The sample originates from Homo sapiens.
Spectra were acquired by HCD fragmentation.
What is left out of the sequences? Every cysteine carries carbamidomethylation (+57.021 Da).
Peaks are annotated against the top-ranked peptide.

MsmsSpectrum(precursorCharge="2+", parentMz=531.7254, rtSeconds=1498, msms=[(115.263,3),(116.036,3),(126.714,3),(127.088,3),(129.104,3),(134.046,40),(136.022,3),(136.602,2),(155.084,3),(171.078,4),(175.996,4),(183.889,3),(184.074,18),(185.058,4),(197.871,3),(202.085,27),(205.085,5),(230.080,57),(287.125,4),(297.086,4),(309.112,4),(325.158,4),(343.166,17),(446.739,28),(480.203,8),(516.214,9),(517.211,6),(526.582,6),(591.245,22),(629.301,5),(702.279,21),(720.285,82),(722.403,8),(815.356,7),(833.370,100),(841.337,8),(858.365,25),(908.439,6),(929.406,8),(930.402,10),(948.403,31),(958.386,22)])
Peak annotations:
ion	m/z
y1 +D	134.046
y2 +A	205.085
y5 +RDD	591.245
y6 +E	720.285
y7 +L	833.370
y8 +D	948.403
b2 +ND	230.080
b3 +L	343.166
b7	858.365
b8 +A	929.406
y1-18	116.036
y6-18	702.279
y7-18	815.356
y8-18	930.402
b3-18	325.158
b7-17	841.337
a2	202.085
int(ERDD)	516.214
Call: NDLERDDAD
Confidence: 0.99
Chemical formula: C40H63N13O21
Monoisotopic mass: 1061.4261 Da
Precursor error: +9.5 ppm
Source protein: Sprouty-related, EVH1 domain-containing protein 1 (SPRED1, Q7Z699)
Species: Homo sapiens
Stretches of unproven order: R5-D7